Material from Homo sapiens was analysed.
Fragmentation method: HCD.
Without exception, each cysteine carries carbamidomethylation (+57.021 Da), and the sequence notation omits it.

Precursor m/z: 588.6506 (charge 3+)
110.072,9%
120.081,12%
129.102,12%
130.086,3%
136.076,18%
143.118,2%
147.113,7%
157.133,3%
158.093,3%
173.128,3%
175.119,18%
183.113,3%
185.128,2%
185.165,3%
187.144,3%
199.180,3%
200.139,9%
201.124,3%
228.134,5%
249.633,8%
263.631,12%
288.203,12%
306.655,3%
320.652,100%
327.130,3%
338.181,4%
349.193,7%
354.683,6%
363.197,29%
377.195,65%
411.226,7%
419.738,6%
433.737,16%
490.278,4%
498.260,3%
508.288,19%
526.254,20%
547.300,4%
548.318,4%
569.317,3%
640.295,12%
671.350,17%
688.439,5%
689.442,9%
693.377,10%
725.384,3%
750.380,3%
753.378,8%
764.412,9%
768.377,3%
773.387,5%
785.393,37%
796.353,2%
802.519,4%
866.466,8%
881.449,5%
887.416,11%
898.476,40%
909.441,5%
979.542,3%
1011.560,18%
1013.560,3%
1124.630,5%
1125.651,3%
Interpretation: RMTHNLLLNYGLYR
Posterior probability: 99%
Not ruled out: none close
PTMs: none | Chemical formula: C79H126N24O20S | Calculated monoisotopic mass: 1762.9301 Da | Explained intensity: 67% | Precursor neutral mass: 1762.930 Da | Stretches of unproven order: R1-H4, G11-L12
Annotated peaks:
320.652 b5(2+)
377.195 b6(2+)
898.476 y7
785.393 y6
526.254 b4
508.288 y4
1011.560 y8
175.119 y1
136.076 imm. Y
671.350 y5
433.737 b7(2+)
640.295 b5
263.631 b4(2+)
110.072 imm. H
200.139 internal NL-28
866.466 b7
753.378 b6
228.134 internal NL
881.449 y7-17
547.300 b9(2+)
338.181 y2
490.278 b8(2+)
725.384 a6
498.260 a4
158.093 y1-17
979.542 b8